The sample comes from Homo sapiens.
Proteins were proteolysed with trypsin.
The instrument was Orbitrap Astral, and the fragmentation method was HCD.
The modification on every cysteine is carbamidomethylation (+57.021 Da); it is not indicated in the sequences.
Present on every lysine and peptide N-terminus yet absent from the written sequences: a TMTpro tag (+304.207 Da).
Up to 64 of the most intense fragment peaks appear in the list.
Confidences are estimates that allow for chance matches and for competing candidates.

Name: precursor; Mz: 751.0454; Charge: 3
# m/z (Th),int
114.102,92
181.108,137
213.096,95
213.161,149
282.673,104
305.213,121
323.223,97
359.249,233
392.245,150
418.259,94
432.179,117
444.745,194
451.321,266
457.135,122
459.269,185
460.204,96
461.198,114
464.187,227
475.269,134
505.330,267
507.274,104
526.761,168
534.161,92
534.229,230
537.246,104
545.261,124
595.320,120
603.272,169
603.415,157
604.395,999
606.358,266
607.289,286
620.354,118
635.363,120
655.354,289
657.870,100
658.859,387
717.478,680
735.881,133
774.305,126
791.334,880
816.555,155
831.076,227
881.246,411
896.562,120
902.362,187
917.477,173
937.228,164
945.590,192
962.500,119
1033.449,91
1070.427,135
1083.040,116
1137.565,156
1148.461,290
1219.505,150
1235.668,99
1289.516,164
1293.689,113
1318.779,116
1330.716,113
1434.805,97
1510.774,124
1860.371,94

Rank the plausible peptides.
SLVIVESADNQPETCER
Estimated probability: 99%

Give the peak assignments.
intact tag = 305.213; b1 = 392.245; y7^2 = 460.204; y3 = 464.187; b2 = 505.330; b3 = 604.395; b4 = 717.478; y6-17 = 774.305; y6 = 791.334; b5 = 816.555; y7-17 = 902.362; b6 = 945.590; y8 = 1033.449; y9 = 1148.461; y10 = 1219.505; y11-17 = 1289.516

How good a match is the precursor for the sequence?
The expected m/z is 751.0447, making the error +0.9 ppm.